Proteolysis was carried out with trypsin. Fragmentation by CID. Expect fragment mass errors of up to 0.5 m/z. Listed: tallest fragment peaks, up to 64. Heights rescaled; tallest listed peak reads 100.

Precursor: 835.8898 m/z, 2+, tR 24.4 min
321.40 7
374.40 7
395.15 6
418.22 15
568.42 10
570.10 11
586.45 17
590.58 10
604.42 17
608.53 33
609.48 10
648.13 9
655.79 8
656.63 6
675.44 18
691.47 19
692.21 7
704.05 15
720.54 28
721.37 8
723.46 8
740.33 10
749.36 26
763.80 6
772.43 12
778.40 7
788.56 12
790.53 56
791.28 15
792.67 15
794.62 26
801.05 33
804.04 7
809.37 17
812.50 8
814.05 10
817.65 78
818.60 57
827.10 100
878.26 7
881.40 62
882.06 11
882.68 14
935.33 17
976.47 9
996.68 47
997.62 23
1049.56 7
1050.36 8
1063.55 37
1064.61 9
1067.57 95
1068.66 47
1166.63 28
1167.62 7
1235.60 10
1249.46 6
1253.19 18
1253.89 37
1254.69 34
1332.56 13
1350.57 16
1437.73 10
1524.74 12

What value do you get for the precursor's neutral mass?
By the relation M = (m/z − 1.00728) × 2, M is 1669.765 Da.

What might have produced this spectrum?
SSDKSVADSADSVTSSK
Chance of being right: 99%
Not ruled out: none close

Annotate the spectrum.
827.10 p-H2O++
1067.57 y11
881.40 y9
790.53 b8
996.68 y10
1068.66 y11 iso1
1253.89 y13
1063.55 b11
1254.69 y13 iso1
608.53 y6
1166.63 y12
794.62 y8
997.62 y10 iso1
691.47 y14++
675.44 b7
586.45 b6-H2O
604.42 b6
1350.57 b14
792.67 y16++
418.22 b4
1332.56 b14-H2O
772.43 b8-H2O
1524.74 b16
609.48 y6 iso1
1235.60 y13-H2O
1437.73 b15
1064.61 b11 iso1
723.46 y7
321.40 y3
1049.56 y11-H2O
1167.62 y12 iso1
1249.46 b13

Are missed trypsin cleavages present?
The peptide has 1, after K4.